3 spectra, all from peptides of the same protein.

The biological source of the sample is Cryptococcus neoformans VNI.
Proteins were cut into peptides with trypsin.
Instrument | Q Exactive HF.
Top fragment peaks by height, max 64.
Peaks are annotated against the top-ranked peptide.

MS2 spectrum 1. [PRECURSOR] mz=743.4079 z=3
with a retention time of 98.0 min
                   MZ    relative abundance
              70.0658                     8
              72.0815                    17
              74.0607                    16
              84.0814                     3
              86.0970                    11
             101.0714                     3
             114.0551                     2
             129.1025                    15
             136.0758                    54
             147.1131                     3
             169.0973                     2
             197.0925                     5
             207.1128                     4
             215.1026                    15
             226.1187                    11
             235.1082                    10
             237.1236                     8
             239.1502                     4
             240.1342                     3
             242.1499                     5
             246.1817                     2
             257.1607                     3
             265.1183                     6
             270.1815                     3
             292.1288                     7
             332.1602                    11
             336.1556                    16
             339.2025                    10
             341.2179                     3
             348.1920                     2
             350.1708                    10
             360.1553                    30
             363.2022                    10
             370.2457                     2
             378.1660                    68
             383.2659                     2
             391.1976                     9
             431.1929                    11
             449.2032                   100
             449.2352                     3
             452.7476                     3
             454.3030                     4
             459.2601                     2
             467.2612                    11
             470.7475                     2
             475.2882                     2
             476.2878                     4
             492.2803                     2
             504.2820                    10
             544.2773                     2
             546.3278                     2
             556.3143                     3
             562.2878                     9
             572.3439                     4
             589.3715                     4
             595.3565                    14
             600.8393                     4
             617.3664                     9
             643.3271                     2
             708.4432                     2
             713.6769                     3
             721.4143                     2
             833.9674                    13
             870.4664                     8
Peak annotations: y1 at 147.1131, y1^2 at 74.0607, y2 at 246.1817, y5 at 475.2882, y6 at 546.3278, y9^2 at 452.7476, y12^2 at 600.8393, y14^2 at 721.4143, y16^2 at 833.9674, b1 at 114.0551, b2 at 215.1026, b3 at 378.1660, b4 at 449.2032, b5 at 562.2878, y1-H2O at 129.1025, b2-H2O at 197.0925, b3-H2O at 360.1553, b4-H2O at 431.1929, b5-H2O at 544.2773, a3 at 350.1708, internal-PA at 169.0973, internal-PQ at 226.1187, internal-TY-CO at 237.1236, internal-QI at 242.1499, internal-QK at 257.1607, internal-TY at 265.1183, internal-TYA at 336.1556, internal-LPQ at 339.2025, internal-YAL at 348.1920, internal-IQK at 370.2457, internal-PQIQ at 467.2612, internal-PQIQK at 595.3565, Imm-P at 70.0658, Imm-V at 72.0815, Imm-K-NH3 at 84.0814, Imm-L/I at 86.0970, Imm-Q at 101.0714, Imm-Y at 136.0758
First choice: [Acetyl]-ATYALPQIQKPAPNFAGTAVK
Certainty: high
Likely interfering peptide: AYGVLLPEEGVALR, 2+, precursor 743.92. Ions: b2 at 235.1082, b3 at 292.1288, b4 at 391.1976, b5 at 504.2820, b6 at 617.3664, y8 at 870.4664

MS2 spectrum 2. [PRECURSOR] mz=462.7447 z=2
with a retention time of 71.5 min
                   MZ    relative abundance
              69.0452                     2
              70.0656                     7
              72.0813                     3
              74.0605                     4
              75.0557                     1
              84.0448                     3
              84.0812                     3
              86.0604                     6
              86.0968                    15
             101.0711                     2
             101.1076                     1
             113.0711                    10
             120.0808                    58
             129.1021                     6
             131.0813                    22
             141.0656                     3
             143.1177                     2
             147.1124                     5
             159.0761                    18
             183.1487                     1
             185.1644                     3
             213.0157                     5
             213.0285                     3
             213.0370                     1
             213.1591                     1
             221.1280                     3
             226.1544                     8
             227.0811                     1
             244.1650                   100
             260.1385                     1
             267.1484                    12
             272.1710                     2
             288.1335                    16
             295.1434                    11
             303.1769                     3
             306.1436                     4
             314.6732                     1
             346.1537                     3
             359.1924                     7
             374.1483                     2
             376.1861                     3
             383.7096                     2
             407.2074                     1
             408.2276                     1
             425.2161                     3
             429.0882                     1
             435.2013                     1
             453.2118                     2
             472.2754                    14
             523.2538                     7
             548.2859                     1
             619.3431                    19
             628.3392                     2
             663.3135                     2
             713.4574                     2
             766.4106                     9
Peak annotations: y1 at 147.1124, y2 at 244.1650, y3 at 359.1924, y4 at 472.2754, y5 at 619.3431, y6 at 766.4106, y6^2 at 383.7096, b2 at 159.0761, b3 at 306.1436, b4 at 453.2118, y1-H2O at 129.1021, y2-H2O at 226.1544, b2-H2O at 141.0656, b3-H2O at 288.1335, b4-H2O at 435.2013, b5-H2O at 548.2859, b6-H2O at 663.3135, a2 at 131.0813, a4 at 425.2161, internal-FF-CO at 267.1484, internal-FF at 295.1434, internal-FID at 376.1861, internal-FFI at 408.2276, internal-FFID at 523.2538, Imm-P at 70.0656, Imm-T at 74.0605, Imm-K-NH3 at 84.0812, Imm-L/I at 86.0968, Imm-K at 101.1076, Imm-F at 120.0808
First choice: GTFFIDPK
Certainty: high

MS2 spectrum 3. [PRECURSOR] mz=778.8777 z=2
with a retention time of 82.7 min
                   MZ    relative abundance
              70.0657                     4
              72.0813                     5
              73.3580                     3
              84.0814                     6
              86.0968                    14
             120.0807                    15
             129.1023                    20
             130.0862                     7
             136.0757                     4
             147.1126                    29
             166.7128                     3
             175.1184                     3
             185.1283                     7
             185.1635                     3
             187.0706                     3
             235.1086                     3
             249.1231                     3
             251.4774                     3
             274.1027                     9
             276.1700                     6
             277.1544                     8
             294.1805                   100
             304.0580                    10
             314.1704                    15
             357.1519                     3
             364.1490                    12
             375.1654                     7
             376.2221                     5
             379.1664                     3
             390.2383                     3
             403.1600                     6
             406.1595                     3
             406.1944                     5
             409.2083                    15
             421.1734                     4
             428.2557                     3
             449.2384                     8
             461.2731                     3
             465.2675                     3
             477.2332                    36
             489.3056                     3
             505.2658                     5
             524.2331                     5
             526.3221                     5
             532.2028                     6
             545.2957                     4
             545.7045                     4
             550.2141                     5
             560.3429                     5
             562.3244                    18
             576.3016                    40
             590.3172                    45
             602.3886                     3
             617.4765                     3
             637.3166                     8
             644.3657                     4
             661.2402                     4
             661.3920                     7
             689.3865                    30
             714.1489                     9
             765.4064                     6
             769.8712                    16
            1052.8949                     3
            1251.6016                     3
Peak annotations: y1 at 147.1126, y2 at 294.1805, y3 at 409.2083, y4 at 524.2331, y5 at 637.3166, y6 at 765.4064, b2 at 187.0706, b3 at 274.1027, b4 at 421.1734, b5 at 550.2141, y1-H2O at 129.1023, y1-NH3 at 130.0862, y2-H2O at 276.1700, y2-NH3 at 277.1544, b4-H2O at 403.1600, b5-H2O at 532.2028, b6-H2O at 661.2402, precursor-H2O^2 at 769.8712, internal-SF at 235.1086, internal-SFE at 364.1490, internal-FEE at 406.1595, Imm-K-NH3 at 84.0814, Imm-L/I at 86.0968, Imm-F at 120.0807
First choice: EGSFEEIKLDDFK
Certainty: high

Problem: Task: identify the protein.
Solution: Peroxiredoxin (Alkyl hydroperoxide reductase subunit C) (CNAG_03482, J9VQF1).

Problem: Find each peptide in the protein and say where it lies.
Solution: ATYALPQIQKPAPNFAGTAVK (2-22), EGSFEEIKLDDFK (23-35), GTFFIDPK (130-137).

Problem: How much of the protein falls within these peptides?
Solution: Of 229 residues, they cover 42 (18%).